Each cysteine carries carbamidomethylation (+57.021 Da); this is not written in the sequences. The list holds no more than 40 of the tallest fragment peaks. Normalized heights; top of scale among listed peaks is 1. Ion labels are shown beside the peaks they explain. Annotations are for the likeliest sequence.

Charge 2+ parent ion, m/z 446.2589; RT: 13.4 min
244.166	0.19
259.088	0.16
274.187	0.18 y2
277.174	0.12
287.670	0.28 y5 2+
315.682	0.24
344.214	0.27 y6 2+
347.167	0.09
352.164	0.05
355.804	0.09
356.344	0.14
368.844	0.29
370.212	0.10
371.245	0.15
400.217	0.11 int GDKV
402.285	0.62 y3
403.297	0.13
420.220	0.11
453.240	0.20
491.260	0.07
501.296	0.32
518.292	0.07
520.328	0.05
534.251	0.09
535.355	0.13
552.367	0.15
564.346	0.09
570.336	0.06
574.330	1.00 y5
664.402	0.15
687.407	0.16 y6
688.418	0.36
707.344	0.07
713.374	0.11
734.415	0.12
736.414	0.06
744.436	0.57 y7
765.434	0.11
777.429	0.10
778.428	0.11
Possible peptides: {"FGLGDKVR": "95%"}
PTMs: none | Share of listed intensity explained: 43% | Cleavages seen: 5 of 7 | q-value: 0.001 | Neutral mass: 890.503 Da

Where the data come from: This one is from Ovis aries. Peptides were generated by digestion with trypsin. Data were collected on timsTOF Pro.